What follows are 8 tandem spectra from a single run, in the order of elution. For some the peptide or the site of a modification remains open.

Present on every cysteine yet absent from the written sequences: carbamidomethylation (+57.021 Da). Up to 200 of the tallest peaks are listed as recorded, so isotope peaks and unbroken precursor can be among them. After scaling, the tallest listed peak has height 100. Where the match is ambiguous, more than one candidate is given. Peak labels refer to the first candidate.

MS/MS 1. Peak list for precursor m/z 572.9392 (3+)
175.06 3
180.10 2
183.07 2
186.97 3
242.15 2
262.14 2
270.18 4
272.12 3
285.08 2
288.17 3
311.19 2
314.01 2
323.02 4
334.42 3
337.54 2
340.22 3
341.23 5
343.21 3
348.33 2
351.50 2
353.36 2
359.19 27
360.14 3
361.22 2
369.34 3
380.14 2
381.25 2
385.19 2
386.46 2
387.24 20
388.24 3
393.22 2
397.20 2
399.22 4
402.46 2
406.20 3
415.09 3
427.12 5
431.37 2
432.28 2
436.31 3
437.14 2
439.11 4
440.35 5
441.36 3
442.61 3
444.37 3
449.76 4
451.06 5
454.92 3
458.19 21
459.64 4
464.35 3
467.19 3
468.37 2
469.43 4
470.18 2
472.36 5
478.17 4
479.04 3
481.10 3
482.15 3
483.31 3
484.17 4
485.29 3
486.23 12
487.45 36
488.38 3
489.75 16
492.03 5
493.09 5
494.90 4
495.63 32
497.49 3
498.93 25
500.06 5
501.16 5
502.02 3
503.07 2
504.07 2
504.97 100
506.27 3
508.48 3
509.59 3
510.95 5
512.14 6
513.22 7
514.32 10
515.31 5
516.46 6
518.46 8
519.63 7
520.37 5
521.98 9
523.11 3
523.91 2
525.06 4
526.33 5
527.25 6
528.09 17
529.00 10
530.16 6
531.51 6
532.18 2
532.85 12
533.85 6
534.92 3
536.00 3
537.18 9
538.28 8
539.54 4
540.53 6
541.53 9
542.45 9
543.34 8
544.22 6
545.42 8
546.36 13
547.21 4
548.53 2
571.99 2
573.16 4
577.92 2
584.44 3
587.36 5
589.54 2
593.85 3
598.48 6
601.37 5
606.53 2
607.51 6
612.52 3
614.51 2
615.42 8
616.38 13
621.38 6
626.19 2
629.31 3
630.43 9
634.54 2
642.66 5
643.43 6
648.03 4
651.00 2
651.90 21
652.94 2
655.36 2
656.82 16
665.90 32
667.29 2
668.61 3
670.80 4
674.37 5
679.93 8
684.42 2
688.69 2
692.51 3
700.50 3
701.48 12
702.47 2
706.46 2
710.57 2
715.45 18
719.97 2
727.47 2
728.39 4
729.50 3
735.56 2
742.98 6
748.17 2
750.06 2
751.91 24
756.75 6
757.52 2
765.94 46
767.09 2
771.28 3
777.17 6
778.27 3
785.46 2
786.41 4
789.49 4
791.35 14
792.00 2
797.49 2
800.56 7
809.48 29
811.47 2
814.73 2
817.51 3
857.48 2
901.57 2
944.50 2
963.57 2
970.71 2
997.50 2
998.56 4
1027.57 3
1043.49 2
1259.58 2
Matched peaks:
- y1, 175.06
- y2, 262.14
- y3, 359.19
- y4, 458.19
- y5, 587.36
- y6, 674.37
- y12++, 665.90
- y13++, 715.45
- y14++, 765.94
- y15++, 809.48
- b3, 288.17
- b4, 387.24
- b10++, 521.98
- b12, 1259.58
- b12++, 630.43
- b13++, 679.93
- y12-H2O++, 656.82
- y14-H2O+++, 504.97
- y3 isotope, 360.14
- b4 isotope, 388.24
Candidates:
1. VSTVT(fo)THSSDSEVPSR 35%
2. VSTVTTHS(fo)SDSEVPSR 20%
3. VSTVTTHSS(fo)DSEVPSR 15%
4. VSTVTT(fo)HSSDSEVPSR 15%

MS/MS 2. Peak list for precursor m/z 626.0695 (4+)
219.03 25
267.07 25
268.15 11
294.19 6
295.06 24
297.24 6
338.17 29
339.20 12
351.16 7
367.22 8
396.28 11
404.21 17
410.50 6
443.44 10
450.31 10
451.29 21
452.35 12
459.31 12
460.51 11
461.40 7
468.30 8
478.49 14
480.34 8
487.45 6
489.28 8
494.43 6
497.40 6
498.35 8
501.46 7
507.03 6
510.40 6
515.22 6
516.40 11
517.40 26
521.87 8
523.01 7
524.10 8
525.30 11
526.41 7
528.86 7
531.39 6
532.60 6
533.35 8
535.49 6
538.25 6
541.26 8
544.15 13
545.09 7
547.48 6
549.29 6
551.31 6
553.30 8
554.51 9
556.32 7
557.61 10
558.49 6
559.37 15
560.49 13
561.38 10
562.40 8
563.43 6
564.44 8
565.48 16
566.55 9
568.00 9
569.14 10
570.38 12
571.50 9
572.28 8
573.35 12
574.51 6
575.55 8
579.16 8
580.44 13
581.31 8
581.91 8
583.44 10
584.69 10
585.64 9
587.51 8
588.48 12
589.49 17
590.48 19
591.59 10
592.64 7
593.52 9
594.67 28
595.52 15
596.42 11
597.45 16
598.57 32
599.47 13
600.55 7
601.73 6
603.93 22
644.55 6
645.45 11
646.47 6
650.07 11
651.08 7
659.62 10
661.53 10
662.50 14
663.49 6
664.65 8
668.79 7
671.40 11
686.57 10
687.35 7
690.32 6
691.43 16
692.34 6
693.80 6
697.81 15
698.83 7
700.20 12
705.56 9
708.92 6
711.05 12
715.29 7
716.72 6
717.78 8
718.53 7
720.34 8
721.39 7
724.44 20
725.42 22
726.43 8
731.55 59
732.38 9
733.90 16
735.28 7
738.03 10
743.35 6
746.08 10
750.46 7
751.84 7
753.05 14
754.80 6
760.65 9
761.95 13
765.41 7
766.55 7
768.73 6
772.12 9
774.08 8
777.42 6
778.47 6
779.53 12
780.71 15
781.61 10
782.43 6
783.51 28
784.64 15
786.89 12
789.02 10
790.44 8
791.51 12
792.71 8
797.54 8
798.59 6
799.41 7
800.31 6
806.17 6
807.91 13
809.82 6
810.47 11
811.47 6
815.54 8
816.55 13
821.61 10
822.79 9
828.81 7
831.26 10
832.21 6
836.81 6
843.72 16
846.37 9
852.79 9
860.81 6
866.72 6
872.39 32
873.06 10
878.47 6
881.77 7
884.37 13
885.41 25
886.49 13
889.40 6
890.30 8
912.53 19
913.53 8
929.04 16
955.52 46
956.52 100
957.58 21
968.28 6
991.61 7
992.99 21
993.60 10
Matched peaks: no ion series assigned
Candidates: none found

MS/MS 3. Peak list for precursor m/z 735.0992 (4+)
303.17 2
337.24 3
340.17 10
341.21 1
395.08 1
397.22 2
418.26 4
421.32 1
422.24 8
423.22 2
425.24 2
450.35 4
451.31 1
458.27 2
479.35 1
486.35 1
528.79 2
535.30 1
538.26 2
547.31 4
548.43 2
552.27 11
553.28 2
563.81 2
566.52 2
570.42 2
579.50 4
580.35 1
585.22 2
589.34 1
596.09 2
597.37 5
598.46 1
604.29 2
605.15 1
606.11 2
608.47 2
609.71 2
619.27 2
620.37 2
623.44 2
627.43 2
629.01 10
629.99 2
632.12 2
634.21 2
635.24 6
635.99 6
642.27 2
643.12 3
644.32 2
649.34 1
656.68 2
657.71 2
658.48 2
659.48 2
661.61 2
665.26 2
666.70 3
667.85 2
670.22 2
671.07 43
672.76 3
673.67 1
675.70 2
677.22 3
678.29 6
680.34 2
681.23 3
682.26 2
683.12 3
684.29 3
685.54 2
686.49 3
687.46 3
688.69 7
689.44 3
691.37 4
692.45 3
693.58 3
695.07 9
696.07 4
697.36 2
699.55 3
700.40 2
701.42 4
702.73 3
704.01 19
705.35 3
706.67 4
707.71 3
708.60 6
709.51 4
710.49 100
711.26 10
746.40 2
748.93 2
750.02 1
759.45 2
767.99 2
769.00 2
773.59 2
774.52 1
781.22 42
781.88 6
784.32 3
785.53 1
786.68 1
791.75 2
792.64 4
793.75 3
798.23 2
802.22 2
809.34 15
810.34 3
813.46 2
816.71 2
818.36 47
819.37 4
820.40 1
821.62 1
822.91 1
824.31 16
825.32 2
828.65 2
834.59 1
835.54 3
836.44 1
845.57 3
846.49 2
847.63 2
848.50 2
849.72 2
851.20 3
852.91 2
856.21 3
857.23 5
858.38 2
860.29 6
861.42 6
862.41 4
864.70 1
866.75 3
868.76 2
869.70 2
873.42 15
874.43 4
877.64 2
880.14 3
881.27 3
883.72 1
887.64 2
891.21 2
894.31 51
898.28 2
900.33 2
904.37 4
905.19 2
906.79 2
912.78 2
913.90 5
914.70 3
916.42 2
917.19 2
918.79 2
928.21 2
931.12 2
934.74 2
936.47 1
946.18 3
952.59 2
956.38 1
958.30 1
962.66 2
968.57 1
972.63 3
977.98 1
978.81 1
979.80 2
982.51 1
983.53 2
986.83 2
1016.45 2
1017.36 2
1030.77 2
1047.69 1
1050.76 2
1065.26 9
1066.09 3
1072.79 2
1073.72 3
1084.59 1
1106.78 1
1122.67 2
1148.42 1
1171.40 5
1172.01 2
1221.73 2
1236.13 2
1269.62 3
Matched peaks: no ion series assigned
Candidates: unidentified

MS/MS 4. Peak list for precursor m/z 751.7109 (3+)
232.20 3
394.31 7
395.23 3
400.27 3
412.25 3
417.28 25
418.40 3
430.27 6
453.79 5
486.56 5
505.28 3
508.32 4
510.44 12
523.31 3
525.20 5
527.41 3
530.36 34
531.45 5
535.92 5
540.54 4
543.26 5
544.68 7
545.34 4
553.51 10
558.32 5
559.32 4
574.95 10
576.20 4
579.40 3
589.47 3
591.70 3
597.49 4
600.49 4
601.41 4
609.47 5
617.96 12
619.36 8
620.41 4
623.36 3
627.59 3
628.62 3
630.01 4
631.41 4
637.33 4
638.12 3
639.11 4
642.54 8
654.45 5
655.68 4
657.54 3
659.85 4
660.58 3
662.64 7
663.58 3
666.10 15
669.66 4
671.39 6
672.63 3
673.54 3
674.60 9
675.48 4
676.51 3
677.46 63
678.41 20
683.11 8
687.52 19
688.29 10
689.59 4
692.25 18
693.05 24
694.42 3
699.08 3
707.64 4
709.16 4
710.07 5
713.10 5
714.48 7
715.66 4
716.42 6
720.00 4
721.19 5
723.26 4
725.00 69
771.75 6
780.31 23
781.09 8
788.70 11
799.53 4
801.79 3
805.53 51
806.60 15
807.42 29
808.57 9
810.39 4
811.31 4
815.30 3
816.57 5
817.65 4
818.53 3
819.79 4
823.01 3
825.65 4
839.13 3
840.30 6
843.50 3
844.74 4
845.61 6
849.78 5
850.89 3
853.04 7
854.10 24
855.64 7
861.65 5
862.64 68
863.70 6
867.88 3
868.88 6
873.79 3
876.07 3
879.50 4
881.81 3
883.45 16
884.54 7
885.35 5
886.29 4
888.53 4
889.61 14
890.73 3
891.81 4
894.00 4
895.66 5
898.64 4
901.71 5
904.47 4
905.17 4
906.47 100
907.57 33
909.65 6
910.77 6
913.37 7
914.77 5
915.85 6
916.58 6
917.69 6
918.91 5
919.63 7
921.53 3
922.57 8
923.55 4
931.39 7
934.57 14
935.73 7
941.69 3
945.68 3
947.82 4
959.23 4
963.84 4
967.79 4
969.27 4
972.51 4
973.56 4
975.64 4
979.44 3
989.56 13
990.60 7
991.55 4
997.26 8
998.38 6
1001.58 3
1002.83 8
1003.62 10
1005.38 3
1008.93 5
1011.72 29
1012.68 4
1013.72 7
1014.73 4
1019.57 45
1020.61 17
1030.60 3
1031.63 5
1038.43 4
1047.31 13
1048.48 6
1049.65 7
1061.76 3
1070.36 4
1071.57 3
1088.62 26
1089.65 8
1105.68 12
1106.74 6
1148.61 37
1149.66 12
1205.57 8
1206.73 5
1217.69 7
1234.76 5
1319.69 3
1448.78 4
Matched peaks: no ion series assigned
Candidates: unidentified

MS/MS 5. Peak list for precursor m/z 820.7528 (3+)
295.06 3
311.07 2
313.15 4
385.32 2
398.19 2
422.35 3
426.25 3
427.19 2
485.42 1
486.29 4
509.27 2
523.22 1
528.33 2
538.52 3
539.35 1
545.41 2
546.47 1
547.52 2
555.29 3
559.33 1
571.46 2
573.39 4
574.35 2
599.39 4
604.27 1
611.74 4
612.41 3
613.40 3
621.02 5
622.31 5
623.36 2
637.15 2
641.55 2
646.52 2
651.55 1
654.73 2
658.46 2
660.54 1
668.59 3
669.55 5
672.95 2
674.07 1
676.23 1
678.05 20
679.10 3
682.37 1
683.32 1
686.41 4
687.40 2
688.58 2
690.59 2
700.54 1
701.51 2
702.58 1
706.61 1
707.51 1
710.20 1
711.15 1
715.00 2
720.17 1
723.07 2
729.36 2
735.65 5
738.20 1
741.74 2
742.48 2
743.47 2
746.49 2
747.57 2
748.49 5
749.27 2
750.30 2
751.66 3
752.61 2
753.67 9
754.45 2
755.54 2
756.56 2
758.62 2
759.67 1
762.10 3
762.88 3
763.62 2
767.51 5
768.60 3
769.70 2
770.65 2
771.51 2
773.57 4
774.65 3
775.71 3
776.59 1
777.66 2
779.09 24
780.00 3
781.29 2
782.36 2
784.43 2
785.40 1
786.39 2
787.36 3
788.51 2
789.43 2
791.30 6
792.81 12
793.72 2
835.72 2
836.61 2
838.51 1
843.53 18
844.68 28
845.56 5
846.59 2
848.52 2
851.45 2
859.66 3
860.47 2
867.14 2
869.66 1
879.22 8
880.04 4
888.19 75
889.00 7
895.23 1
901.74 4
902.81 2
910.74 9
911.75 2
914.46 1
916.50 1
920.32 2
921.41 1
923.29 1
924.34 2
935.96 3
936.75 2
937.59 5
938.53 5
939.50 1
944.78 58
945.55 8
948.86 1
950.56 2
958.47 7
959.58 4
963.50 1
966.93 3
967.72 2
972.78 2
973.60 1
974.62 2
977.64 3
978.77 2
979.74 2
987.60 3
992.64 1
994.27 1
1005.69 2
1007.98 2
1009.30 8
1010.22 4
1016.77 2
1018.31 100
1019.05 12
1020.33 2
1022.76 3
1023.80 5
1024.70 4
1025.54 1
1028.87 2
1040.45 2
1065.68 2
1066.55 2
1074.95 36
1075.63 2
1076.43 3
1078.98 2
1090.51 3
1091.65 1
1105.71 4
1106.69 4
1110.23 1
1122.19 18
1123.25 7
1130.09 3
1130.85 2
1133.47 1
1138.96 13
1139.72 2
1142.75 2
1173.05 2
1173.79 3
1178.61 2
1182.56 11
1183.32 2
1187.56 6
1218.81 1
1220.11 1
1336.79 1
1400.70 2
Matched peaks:
- y5, 613.40
- y8, 937.59
- y11++, 678.05
- y13++, 779.09
- y14++, 844.68
- y15++, 888.19
- y16++, 944.78
- y17++, 1018.31
- y18++, 1074.95
- y19++, 1138.96
- y20++, 1182.56
- b3, 313.15
- b4, 426.25
- b5, 573.39
- b6, 686.41
- b7, 773.57
- y15-H2O++, 879.22
- b5 isotope, 574.35
- b6 isotope, 687.40
Candidates:
1. PSQIFLSMSDNFRPVQPLNNR 99%

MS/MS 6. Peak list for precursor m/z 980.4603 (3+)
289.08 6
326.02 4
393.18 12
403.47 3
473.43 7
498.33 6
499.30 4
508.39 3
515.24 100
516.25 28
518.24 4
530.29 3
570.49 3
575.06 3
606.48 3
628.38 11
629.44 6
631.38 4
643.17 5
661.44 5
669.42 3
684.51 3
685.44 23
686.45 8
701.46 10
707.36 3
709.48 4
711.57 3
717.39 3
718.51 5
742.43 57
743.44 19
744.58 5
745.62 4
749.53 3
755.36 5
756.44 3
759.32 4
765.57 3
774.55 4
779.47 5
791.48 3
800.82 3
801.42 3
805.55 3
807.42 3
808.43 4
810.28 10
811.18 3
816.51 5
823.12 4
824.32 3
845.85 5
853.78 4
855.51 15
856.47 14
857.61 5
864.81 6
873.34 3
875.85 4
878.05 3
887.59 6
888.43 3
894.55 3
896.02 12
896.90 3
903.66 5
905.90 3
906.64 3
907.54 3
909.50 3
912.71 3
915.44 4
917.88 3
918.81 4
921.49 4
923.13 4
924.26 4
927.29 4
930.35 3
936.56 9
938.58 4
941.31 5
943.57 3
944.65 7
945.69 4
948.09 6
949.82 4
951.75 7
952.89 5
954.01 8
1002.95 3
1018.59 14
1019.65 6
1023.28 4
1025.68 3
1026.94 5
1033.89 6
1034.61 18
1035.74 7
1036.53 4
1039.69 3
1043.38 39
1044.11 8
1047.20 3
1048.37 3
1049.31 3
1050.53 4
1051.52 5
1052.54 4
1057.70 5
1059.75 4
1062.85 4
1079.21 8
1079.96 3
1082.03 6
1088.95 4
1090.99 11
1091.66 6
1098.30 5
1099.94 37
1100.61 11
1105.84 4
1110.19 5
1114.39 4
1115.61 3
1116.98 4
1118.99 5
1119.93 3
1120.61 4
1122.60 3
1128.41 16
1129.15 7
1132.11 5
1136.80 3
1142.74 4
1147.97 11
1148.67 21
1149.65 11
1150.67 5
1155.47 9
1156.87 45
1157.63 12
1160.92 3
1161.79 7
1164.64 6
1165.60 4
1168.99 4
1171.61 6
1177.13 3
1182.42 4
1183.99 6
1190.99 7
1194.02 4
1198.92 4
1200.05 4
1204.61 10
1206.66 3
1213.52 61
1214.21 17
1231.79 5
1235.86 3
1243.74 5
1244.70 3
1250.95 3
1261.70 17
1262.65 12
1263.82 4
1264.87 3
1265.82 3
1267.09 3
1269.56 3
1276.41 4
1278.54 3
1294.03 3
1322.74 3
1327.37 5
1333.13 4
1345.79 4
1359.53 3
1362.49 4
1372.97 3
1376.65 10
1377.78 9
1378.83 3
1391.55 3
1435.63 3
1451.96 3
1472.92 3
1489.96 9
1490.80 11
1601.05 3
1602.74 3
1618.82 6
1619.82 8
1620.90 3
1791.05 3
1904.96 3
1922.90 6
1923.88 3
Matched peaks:
- y4, 515.24
- y5, 628.38
- y6, 685.44
- y7, 742.43
- y8, 855.51
- y9, 1018.59
- y10, 1149.65
- y17, 1904.96
- b11, 1148.67
- b13, 1376.65
- b15, 1618.82
- b15++, 810.28
- b17++, 896.02
- b19++, 1043.38
- b20++, 1099.94
- b21++, 1128.41
- b22++, 1156.87
- b23++, 1213.52
- b12 or b24++, 1261.70
- y4 isotope, 516.25
- y5 isotope, 629.44
- y6 isotope, 686.45
- y7 isotope, 743.44
- y9 isotope, 1019.65
- y10 isotope, 1150.67
- b13 isotope, 1377.78
Candidates:
1. (fo)-TPFTASGESEILDLEGDMYLGGLPENR 25%
2. TPFTASGES(fo)EILDLEGDMYLGGLPENR 25%
3. TPFTAS(fo)GESEILDLEGDMYLGGLPENR 20%
4. T(fo)PFTASGESEILDLEGDMYLGGLPENR 10%

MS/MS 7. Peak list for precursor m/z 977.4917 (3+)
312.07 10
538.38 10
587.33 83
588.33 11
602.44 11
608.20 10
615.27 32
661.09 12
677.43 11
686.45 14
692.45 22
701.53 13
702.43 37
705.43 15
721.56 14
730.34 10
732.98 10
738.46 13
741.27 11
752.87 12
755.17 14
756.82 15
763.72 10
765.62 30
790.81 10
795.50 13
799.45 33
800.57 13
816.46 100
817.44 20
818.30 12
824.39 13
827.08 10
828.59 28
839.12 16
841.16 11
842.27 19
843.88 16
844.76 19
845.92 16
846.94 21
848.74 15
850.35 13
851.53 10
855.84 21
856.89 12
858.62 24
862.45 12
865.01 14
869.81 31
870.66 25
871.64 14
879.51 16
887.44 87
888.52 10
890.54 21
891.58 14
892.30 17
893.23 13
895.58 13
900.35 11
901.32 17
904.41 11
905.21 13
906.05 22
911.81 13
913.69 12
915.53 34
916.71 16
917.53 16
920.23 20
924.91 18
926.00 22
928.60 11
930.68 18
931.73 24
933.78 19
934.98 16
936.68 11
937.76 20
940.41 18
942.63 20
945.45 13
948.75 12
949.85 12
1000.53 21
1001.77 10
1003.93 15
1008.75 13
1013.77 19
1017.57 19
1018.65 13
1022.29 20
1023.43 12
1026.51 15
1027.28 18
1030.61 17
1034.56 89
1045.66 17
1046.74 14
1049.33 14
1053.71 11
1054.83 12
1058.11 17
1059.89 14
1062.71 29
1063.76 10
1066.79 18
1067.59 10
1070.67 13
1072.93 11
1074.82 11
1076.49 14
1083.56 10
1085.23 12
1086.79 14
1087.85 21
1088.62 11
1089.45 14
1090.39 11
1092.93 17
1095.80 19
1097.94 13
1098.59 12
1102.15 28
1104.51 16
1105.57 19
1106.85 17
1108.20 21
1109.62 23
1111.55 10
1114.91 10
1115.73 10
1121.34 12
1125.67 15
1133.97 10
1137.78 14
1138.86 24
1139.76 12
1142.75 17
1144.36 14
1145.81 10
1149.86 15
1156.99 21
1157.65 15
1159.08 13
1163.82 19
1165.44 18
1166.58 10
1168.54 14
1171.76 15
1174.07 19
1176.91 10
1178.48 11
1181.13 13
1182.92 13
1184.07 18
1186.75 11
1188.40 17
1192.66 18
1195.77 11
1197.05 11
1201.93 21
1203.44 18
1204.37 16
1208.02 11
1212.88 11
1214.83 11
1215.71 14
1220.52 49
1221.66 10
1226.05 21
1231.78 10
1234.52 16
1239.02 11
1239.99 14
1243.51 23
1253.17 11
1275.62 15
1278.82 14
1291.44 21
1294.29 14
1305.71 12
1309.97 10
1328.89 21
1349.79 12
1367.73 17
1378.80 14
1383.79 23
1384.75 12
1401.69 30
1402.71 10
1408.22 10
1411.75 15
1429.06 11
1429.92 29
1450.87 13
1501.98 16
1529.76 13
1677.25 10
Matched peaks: no ion series assigned
Candidates: no peptide assigned

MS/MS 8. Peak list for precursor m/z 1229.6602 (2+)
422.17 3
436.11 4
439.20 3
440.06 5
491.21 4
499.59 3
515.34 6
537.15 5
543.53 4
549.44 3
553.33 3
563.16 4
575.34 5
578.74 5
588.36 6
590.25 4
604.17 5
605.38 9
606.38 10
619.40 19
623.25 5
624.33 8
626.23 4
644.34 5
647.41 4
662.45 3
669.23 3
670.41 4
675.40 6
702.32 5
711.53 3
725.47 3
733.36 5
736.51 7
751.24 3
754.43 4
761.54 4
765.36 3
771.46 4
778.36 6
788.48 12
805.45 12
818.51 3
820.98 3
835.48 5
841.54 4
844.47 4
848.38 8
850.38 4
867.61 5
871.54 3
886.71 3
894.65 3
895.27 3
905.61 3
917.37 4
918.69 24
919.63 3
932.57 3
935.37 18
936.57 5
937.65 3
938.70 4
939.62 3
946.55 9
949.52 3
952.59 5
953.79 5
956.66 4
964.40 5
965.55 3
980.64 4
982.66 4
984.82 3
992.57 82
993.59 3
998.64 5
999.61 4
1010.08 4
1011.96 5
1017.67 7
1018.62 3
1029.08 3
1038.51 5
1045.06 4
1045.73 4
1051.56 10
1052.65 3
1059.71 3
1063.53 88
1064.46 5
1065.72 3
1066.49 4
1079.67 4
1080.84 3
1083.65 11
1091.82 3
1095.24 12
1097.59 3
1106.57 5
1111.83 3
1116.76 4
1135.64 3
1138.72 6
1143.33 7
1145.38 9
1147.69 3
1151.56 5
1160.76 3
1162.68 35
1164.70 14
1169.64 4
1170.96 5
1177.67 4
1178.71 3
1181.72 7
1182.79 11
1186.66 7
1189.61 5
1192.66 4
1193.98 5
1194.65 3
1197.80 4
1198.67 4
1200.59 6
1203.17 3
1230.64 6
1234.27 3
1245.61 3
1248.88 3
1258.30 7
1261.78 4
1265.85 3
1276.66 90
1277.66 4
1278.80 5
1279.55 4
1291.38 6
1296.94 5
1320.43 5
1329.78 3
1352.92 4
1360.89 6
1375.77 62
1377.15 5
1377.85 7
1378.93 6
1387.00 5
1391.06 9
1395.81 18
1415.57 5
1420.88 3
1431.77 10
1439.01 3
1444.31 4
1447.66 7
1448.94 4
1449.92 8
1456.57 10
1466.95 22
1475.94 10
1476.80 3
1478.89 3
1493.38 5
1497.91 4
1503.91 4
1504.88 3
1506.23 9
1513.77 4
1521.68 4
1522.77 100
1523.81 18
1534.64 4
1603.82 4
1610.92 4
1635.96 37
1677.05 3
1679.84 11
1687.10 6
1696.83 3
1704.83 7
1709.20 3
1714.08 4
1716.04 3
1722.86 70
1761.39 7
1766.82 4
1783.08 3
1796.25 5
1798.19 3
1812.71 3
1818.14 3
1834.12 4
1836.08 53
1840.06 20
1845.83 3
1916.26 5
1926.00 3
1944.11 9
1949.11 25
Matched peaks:
- y5, 619.40
- y6, 733.36
- y7, 848.38
- y8, 935.37
- y9, 992.57
- y10, 1063.53
- y11, 1162.68
- y12, 1276.66
- y13, 1375.77
- y14, 1522.77
- y15, 1635.96
- y16, 1722.86
- y17, 1836.08
- y18, 1949.11
- b5, 439.20
- b8, 736.51
- b11, 1083.65
- b12, 1182.79
- b14, 1395.81
- b15, 1466.95
- b17, 1610.92
- b19, 1840.06
- b5-NH3, 422.17
- b7-H2O, 605.38
- b7-NH3, 606.38
- b9-H2O, 805.45
- b11-H2O, 1065.72
- b12-H2O, 1164.70
- b13-H2O, 1278.80
- b14-H2O, 1377.85
- b15-H2O, 1448.94
- b15-NH3, 1449.92
- y17++ or b10-H2O, 918.69
- y9 isotope, 993.59
- y10 isotope, 1064.46
- y12 isotope, 1277.66
- b14-H2O isotope, 1378.93
Candidates:
1. GPNGLAILSLFVNVAGSS(fo)NPFLSR 75%
2. GPNGLAILSLFVNVAGS(fo)SNPFLSR 10%

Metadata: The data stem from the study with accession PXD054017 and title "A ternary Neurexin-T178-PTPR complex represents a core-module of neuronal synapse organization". The study covers Mus musculus and Rattus norvegicus. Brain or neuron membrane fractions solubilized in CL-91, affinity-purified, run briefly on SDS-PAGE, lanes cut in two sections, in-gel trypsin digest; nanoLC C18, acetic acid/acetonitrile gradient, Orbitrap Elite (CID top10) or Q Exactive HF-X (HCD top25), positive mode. The sample: material: brain membrane fraction; treatment: affinity purification with anti-NRX1-3; method: Orbitrap Elite, CID top10. Enzyme: trypsin. Peptides were fragmented with CID. Fragment masses are of low resolution, good to about 0.5 m/z.